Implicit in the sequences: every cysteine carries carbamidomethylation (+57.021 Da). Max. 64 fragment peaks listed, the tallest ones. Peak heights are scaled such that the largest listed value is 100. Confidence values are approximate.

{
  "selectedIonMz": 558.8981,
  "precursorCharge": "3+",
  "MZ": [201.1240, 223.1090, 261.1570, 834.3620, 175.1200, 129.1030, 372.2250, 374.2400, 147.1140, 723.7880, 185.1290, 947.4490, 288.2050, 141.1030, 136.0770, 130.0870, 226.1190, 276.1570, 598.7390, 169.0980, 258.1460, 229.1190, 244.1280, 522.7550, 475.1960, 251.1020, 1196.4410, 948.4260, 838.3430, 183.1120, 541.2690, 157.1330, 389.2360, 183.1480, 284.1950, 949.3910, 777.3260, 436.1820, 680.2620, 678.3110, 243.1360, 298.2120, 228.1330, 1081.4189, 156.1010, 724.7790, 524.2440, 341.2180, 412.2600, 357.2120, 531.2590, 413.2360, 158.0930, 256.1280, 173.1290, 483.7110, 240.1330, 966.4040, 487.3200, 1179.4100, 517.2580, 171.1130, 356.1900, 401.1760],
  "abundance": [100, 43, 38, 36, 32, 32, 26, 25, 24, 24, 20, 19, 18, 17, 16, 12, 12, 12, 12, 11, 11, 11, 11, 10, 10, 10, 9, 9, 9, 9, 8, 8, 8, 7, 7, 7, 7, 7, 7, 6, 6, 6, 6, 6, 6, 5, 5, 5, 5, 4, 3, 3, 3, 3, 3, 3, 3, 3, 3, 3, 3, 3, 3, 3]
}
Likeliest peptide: DLSYDDQCNKCEK
Certainty: near certain
Modifications: only the fixed ones
Formula: C66H103N19O28S2
Calculated mass: 1673.6661 Da
Neutral mass: 1673.672 Da
Peaks accounted for: y1-H2O (129.1030); y1-NH3 (130.0870); Y immonium (136.0770); y1 (147.1140); a2 (201.1240); b2 (229.1190); y2-H2O (258.1460); y2 (276.1570); y3 (436.1820); y7-NH3++ (475.1960); y7++ (483.7110); y9++ (598.7390); y5 (678.3110); y10++ (680.2620); y11++ (723.7880); y6 (838.3430); y7-NH3 (949.3910); y7 (966.4040); y8 (1081.4189)

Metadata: The sample analysed here came from Arabidopsis thaliana. Conditions of this sample: strain: Col-0; genotype: wild type; material: seedlings (cotyledons); treatment: none (no lincomycin); time: 6 days after sowing; extract: soluble protein fraction. Digestion of the proteins employed trypsin. Analysis was carried out on Q Exactive.